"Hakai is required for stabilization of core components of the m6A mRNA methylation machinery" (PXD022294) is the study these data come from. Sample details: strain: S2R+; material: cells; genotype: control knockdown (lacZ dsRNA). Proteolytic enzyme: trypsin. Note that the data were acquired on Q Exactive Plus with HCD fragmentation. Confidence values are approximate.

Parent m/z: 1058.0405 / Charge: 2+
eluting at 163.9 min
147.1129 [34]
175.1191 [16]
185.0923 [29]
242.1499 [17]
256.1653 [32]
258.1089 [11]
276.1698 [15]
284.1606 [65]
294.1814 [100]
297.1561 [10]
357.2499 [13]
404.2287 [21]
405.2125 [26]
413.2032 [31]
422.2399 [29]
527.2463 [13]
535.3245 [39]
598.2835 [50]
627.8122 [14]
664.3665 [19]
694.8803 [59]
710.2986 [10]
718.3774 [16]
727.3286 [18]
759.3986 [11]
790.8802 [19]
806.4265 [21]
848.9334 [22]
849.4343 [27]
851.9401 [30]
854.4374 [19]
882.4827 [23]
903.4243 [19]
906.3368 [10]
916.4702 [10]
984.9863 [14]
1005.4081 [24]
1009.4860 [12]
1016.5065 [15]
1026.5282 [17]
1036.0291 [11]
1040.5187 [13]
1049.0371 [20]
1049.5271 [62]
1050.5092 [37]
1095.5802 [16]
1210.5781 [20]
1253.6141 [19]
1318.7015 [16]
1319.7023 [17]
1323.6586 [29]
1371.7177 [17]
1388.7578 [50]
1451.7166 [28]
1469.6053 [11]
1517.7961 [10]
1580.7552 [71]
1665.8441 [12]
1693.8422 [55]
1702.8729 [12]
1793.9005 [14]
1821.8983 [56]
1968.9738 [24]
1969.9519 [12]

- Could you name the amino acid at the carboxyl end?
  K = lysine.

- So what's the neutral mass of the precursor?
  Take the m/z, subtract 1.00728, multiply what remains by 2, and you get 2114.066 Da.

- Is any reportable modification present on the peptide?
  Yes. Modification list: acetylation on the N-terminus.

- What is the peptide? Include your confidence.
  1) [Acetyl]-AAVENAEPRTELQELQFK (confident, 99%)

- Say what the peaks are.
  147.1129: y1
294.1814: y2
422.2399: y3
535.3245: y4
664.3665: y5
1388.7578: y11
694.8803: y11++
1517.7961: y12
759.3986: y12++
1702.8729: y14
851.9401: y14++
916.4702: y15++
185.0923: b2
284.1606: b3
413.2032: b4
527.2463: b5
598.2835: b6
727.3286: b7
1210.5781: b11
1323.6586: b12
1451.7166: b13
1580.7552: b14
790.8802: b14++
1693.8422: b15
1821.8983: b16
1968.9738: b17
984.9863: b17++
276.1698: y2-H2O
404.2287: y3-H2O
405.2125: y3-NH3
1371.7177: y11-NH3
710.2986: b7-NH3
256.1653: a3
1665.8441: a15
1793.9005: a16
1049.0371: p-H2O++
1049.5271: p-NH3++
242.1499: internal-LQ
258.1089: internal-QE

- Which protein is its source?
  Synaptosomal-associated protein (Snap24, Q9VH76), residues 2 to 19.

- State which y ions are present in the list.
  y1, y2, y3, y4, y5, y11, y12, y14 and y15.

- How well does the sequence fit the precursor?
  From the calculated m/z, 1058.0395, an error of +1.0 ppm follows.

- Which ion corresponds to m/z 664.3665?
  At m/z 664.3665: y5, corresponding to the last 5 residues (ELQFK), charge 1+.